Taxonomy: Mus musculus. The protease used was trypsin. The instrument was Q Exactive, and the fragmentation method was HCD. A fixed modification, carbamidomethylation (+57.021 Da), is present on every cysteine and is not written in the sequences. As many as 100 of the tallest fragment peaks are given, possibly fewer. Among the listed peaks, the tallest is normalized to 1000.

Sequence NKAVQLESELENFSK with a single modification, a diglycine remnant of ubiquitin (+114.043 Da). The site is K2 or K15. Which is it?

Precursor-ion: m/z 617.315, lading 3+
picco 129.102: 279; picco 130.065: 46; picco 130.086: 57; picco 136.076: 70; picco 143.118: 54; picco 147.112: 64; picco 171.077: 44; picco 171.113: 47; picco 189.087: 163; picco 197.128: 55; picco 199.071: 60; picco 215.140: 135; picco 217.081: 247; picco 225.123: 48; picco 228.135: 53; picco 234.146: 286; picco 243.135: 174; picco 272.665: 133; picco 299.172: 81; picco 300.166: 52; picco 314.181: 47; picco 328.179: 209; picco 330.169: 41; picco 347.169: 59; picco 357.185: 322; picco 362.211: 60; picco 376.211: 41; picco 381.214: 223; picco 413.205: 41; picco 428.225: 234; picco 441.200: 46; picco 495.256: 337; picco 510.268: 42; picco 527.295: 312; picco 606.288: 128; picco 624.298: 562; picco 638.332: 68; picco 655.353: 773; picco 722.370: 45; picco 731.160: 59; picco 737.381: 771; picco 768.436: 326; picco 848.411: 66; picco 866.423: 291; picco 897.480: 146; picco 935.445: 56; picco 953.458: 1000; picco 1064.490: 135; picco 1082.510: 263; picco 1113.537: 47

The ions b5 at 655.353, y6 at 737.381 and y8 at 953.458 fit K2 and not K15. Site: K2. Peptide: NK[GG]AVQLESELENFSK.

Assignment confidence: firm, 99%
Identified fragments:
| m/z | ion |
|---|---|
| 129.102 | y1-H2O |
| 130.086 | y1-NH3 |
| 143.118 | internal AV-CO |
| 147.112 | y1 |
| 171.113 | internal AV |
| 189.087 | internal ES-CO |
| 199.071 | internal ES-H2O |
| 215.140 | internal LE-CO |
| 217.081 | internal ES |
| 225.123 | internal LE-H2O |
| 228.135 | internal VQ |
| 234.146 | y2 |
| 243.135 | internal LE |
| 299.172 | internal AVQ |
| 314.181 | internal K[GG]A |
| 328.179 | b5++ |
| 330.169 | internal LES |
| 357.185 | b2 |
| 376.211 | b6-NH3++ |
| 381.214 | y3 |
| 428.225 | b3 |
| 495.256 | y4 |
| 510.268 | b4-NH3 |
| 527.295 | b4 |
| 606.288 | y5-H2O |
| 624.298 | y5 |
| 638.332 | b5-NH3 |
| 655.353 | b5 |
| 737.381 | y6 |
| 768.436 | b6 |
| 848.411 | y7-H2O |
| 866.423 | y7 |
| 897.480 | b7 |
| 935.445 | y8-H2O |
| 953.458 | y8 |
| 1064.490 | y9-H2O |
| 1082.510 | y9 |